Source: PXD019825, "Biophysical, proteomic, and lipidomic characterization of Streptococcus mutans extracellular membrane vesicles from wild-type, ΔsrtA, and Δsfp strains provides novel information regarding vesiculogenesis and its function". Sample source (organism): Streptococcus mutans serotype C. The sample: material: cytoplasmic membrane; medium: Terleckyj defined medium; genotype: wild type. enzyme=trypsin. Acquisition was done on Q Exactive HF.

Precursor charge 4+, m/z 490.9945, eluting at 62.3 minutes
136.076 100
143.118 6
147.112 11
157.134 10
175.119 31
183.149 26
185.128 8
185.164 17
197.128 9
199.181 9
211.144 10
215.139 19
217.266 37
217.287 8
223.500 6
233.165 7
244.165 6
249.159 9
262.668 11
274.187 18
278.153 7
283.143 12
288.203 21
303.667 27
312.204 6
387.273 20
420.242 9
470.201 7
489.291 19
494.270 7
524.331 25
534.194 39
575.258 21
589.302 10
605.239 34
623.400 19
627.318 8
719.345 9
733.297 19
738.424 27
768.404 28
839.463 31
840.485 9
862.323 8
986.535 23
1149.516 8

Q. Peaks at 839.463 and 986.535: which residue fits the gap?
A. Peak-to-peak difference 147.072; matches phenylalanine (F), residue mass 147.068.

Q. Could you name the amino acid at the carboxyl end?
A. Arginine (R).

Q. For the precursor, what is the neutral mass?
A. 1959.949 Da, found by subtracting 1.00728 from the m/z and multiplying the difference by 4.

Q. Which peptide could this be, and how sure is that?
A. M(+15.99)RDDAQEIFTDVHIVR
Reliability: confident

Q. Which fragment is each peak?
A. y1 (175.12), y2 (274.19), y3 (387.27), y4 (524.33), y4++ (262.67), y5 (623.40), y5++ (312.20), y6 (738.42), y7 (839.46), y7++ (420.24), y8 (986.54), b4 (534.19), b5 (605.24), b6 (733.30), b7 (862.32), b4-CH4SO (470.20)

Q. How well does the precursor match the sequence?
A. Calculated m/z: 490.9941; error: +0.8 ppm.

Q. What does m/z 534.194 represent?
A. The identity of the m/z 534.194 peak is b4: the first 4 residues (MRDD), charge 1+.

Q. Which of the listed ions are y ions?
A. y1, y2, y3, y4, y5, y6, y7 and y8.